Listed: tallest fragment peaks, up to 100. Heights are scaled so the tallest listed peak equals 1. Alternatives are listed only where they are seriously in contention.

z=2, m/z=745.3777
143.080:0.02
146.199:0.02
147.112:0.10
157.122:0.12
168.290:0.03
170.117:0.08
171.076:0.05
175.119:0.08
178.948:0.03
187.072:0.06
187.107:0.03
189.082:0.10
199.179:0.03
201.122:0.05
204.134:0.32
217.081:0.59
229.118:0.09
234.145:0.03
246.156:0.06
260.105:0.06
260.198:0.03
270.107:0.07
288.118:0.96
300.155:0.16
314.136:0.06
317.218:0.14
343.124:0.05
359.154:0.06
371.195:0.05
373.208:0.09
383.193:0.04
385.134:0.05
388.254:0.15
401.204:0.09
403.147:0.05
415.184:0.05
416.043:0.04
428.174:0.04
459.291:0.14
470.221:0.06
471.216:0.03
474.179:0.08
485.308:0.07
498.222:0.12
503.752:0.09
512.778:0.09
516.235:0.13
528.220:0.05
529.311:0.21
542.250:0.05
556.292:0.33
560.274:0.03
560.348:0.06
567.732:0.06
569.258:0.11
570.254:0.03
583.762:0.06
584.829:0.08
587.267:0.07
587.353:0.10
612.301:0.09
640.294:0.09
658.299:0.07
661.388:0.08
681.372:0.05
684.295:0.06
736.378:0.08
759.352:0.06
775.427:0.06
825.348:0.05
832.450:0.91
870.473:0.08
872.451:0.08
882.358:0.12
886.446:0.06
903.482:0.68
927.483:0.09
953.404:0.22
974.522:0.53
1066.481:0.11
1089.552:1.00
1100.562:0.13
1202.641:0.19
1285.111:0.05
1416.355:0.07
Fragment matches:
mz,ion
147.112,y1
204.134,y2
317.218,y3
388.254,y4
459.291,y5
560.348,y6
661.388,y7
775.427,y8
832.450,y9
903.482,y10
974.522,y11
1089.552,y12
1202.641,y13
217.081,b2
288.118,b3
401.204,b4
516.235,b5
587.267,b6
658.299,b7
187.107,y2-NH3
270.107,b3-H2O
383.193,b4-H2O
498.222,b5-H2O
569.258,b6-H2O
640.294,b7-H2O
373.208,a4
736.378,p-H2O(2+)
143.080,internal AA
187.072,internal DA
201.122,internal LD-CO
229.118,internal LD
300.155,internal DAL
415.184,internal DALD
Shortlist: {"TDALDAAGNTTAAIGK": "99%"}
Chemical formula: C61H104N18O25
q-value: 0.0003

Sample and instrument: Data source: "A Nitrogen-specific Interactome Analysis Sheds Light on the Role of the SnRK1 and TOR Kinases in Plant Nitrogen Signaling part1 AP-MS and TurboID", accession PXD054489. Organism of origin: Arabidopsis thaliana. Sample details: strain: PSB-D cell culture; material: cell suspension culture cells. Digestion enzyme: trypsin. The instrument used was Q Exactive.